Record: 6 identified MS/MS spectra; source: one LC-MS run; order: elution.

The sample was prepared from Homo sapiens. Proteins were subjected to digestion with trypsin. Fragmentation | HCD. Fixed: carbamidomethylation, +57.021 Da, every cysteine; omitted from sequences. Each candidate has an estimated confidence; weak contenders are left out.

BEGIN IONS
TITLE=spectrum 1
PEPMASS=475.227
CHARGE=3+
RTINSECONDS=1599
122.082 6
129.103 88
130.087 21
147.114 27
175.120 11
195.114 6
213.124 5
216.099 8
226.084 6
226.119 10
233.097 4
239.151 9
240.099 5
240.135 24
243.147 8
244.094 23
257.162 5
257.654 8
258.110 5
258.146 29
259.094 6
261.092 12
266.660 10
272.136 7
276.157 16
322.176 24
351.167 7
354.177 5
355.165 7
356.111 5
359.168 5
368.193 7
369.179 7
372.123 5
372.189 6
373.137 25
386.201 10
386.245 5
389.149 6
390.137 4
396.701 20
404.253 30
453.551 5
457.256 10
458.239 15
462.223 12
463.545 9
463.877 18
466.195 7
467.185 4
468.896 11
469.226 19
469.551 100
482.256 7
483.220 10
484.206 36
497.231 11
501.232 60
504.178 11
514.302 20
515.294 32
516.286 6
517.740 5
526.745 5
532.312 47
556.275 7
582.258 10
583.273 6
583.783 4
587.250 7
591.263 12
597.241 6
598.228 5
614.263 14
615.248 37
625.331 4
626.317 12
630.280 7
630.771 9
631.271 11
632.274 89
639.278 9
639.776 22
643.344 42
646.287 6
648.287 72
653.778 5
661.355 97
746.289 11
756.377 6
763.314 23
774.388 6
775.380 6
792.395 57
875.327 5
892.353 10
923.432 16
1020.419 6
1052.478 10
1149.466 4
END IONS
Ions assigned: 129.103 [y1-H2O+], 130.087 [y1-NH3+], 147.114 [y1+], 216.099 [internal NE-CO], 226.084 [internal NE-H2O], 226.119 [b2-NH3+], 233.097 [internal EM-CO], 240.099 [internal EQ-H2O], 243.147 [b2+], 244.094 [internal NE], 257.162 [internal QK], 257.654 [y4-H2O++], 258.110 [internal EQ], 258.146 [y2-H2O+], 259.094 [internal EE], 261.092 [internal EM], 266.660 [y4++], 276.157 [y2+], 322.176 [y5-H2O++], 354.177 [b3-H2O+], 355.165 [b3-NH3+], 372.123 [internal EEM-H2O], 372.189 [b3+], 373.137 [internal NEE], 386.245 [y3-H2O+], 389.149 [internal MEQ], 390.137 [internal EEM], 396.701 [y6++], 404.253 [y3+], 462.223 [y7++], 469.226 [prec-H2O+++], 469.551 [prec-NH3+++], 483.220 [b4-H2O+], 484.206 [b4-NH3+], 501.232 [b4+], 504.178 [internal NEEM], 514.302 [y4-H2O+], 517.740 [y8-H2O++], 526.745 [y8++], 532.312 [y4+], 582.258 [y9-H2O++], 591.263 [y9++], 614.263 [b5-H2O+], 615.248 [b5-NH3+], 630.280 [b10-H2O++], 630.771 [b10-NH3++], 631.271 [b10-NH3++ iso1], 632.274 [b5+], 639.278 [b10++], 639.776 [y10-NH3++], 643.344 [y5-H2O+], 648.287 [y10++], 661.355 [y5+], 746.289 [b6-NH3+], 763.314 [b6+], 774.388 [y6-H2O+], 792.395 [y6+], 875.327 [b7-NH3+], 892.353 [b7+], 923.432 [y7+], 1020.419 [b8+], 1052.478 [y8+]
Best candidate: KNEEMMEQKEK (99%)

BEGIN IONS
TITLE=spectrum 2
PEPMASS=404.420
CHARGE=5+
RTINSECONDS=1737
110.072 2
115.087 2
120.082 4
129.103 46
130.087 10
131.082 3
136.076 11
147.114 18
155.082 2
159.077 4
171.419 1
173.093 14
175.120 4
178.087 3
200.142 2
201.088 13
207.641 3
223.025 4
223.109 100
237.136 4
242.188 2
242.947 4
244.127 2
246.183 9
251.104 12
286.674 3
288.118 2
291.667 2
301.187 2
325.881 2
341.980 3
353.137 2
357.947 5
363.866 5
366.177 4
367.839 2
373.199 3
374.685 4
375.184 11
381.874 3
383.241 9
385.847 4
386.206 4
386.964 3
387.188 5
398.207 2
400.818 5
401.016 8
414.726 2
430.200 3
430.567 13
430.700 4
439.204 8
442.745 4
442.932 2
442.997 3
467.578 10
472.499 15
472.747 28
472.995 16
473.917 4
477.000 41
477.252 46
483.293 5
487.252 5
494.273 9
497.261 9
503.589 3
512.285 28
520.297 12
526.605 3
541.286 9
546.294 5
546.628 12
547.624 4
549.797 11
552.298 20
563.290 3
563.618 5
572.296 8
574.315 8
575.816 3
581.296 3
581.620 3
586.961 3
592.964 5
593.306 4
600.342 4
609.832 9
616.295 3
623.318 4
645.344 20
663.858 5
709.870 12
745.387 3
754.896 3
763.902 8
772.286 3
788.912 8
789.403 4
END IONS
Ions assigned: 130.087 [y1-NH3+], 147.114 [y1+], 242.188 [b2+], 291.667 [b6-H2O++], 400.818 [prec-H2O^5], 401.016 [prec-NH3^5], 430.567 [y11+++], 497.261 [y13+++], 574.315 [y9++], 592.964 [y16+++], 609.832 [y10++], 645.344 [y11++], 709.870 [y12++], 745.387 [y13++], 788.912 [y14++]
Best candidate: IKAESAEAAKKMLEEIQ(deam)K (90%)

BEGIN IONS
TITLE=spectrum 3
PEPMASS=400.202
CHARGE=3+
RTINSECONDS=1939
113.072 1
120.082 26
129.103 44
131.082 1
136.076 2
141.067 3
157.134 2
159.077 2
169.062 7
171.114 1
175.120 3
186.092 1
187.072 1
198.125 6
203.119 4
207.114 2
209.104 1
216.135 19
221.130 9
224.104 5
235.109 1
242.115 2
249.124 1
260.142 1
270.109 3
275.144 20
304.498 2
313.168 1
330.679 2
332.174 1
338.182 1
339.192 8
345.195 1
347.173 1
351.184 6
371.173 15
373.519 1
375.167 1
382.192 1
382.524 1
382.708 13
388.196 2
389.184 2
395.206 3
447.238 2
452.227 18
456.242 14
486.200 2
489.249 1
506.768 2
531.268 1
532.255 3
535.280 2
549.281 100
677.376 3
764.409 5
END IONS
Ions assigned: 120.082 [F immonium], 136.076 [Y immonium], 159.077 [a2+], 169.062 [b2-H2O+], 175.120 [y1+], 187.072 [b2+], 198.125 [internal SK-H2O], 207.114 [internal FS-CO], 216.135 [internal SK], 221.130 [internal TF-CO], 235.109 [internal FS], 249.124 [internal TF], 270.109 [b3-H2O+], 275.144 [y5++], 304.498 [y8+++], 330.679 [y6-NH3++], 338.182 [y2+], 339.192 [y6++], 375.167 [internal PGGY], 382.708 [y7++], 395.206 [y3+], 447.238 [y8-H2O++], 452.227 [y4+], 456.242 [y8++], 506.768 [y9++], 532.255 [y5-NH3+], 535.280 [y10++], 549.281 [y5+], 677.376 [y6+], 764.409 [y7+]
Best candidate: Q(deam)GTFSKPGGYR (99%)

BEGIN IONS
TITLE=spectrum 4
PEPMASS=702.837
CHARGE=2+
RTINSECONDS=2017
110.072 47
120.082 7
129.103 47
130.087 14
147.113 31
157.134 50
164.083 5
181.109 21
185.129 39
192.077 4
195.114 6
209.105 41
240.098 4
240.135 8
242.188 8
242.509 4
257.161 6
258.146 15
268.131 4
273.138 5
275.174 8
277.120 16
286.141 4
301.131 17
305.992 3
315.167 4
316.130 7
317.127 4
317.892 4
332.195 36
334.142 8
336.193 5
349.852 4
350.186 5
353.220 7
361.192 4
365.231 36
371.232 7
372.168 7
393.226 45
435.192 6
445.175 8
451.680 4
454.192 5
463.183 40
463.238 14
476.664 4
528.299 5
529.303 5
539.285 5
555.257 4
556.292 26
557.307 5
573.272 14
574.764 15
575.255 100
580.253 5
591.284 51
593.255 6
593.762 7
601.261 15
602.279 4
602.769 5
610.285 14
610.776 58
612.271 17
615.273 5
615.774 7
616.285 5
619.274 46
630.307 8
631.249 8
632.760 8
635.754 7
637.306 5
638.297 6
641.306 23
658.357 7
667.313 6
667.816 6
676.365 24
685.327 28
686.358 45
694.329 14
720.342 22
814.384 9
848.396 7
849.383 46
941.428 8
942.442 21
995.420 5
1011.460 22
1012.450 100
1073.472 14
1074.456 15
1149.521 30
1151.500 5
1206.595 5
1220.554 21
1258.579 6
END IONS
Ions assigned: 110.072 [H immonium], 129.103 [y1-H2O+], 130.087 [y1-NH3+], 147.113 [y1+], 157.134 [a2+], 181.109 [internal AH-CO], 185.129 [b2+], 209.105 [internal AH], 257.161 [y2-H2O+], 258.146 [y2-NH3+], 273.138 [internal HY-CO], 275.174 [y2+], 301.131 [internal HY], 315.167 [y3-NH3+], 332.195 [y3+], 365.231 [a4+], 372.168 [internal AHY], 393.226 [b4+], 463.238 [y4+], 528.299 [a5+], 556.292 [b5+], 575.255 [y9++], 591.284 [y5+], 610.776 [y10++], 667.313 [y11++], 667.816 [y11++ iso1], 685.327 [b6+], 694.329 [prec-NH3++], 720.342 [y6+], 814.384 [b7+], 849.383 [y7+], 942.442 [b8+], 995.420 [y8-NH3+], 1012.450 [y8+], 1073.472 [b9+], 1149.521 [y9+], 1220.554 [y10+], 1258.579 [b11+]
Best candidate: AIAHYEQ(deam)QMGQK (95%)

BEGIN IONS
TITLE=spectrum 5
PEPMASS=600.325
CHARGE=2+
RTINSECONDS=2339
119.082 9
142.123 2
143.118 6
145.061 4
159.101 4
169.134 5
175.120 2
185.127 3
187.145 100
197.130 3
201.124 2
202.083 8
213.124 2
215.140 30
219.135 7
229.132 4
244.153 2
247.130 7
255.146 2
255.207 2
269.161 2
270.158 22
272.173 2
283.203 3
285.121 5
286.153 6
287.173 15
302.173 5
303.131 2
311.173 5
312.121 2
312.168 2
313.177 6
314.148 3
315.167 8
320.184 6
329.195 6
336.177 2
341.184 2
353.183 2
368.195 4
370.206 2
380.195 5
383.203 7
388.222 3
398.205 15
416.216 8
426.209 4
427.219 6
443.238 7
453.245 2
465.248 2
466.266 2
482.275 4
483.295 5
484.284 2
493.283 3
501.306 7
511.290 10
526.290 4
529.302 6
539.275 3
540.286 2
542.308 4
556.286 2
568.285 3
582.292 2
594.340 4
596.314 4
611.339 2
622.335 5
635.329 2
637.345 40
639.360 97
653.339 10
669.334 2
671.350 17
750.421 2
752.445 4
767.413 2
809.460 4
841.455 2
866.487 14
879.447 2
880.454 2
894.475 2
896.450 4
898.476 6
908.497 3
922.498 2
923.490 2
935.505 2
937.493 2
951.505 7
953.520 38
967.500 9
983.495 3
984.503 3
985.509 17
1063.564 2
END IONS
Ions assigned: 175.120 [y1+], 187.145 [a2+], 197.130 [b2-H2O+], 202.083 [internal SGG], 215.140 [b2+], 255.146 [y2-NH3+], 272.173 [y2+], 302.173 [b3+], 312.168 [y3-NH3+], 315.167 [internal LSGG], 329.195 [y3+], 336.177 [y6++], 341.184 [b4-H2O+], 368.195 [internal VNGP], 388.222 [a5+], 398.205 [b5-H2O+], 416.216 [b5+], 426.209 [y4-NH3+], 443.238 [y4+], 501.306 [a6+], 511.290 [b6-H2O+], 529.302 [b6+], 542.308 [y5+], 671.350 [y6+], 767.413 [y7-NH3+], 841.455 [y8+], 898.476 [y9+], 967.500 [y10-H2O+], 985.509 [y10+]
Best candidate: TLSGGIQ(deam)VNGPR (99%)

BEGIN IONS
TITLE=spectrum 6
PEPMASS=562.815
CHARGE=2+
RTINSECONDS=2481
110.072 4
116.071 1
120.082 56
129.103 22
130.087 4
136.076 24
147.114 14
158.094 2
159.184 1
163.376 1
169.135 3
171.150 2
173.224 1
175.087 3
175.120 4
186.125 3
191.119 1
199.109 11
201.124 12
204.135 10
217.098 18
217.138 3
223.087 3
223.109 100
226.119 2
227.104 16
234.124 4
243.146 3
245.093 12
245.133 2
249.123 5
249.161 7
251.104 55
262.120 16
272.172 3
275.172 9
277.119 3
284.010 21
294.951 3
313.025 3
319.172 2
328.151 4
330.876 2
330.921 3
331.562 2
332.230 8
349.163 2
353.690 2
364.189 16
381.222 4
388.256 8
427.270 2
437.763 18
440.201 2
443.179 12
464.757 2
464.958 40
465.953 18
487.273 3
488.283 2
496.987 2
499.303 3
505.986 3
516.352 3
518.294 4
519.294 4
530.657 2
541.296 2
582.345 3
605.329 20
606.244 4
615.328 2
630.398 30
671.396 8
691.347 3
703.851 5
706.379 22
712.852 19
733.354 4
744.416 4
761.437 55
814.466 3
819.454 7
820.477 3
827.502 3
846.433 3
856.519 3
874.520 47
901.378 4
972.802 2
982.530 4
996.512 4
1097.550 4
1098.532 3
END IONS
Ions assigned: 129.103 [y1-H2O+], 130.087 [y1-NH3+], 136.076 [Y immonium], 147.114 [y1+], 186.125 [y2-H2O+], 204.135 [y2+], 217.138 [internal LM-CO], 223.109 [a2+], 243.146 [internal NK], 245.133 [internal LM], 251.104 [b2+], 275.172 [y3+], 364.189 [b3+], 381.222 [y7++], 388.256 [y4+], 427.270 [internal NKLA], 437.763 [y8++], 487.273 [internal LMNK], 516.352 [y5+], 519.294 [y9++], 630.398 [y6+], 744.416 [y7-NH3+], 761.437 [y7+], 874.520 [y8+]
Best candidate: SYLMNKLAGK (99%)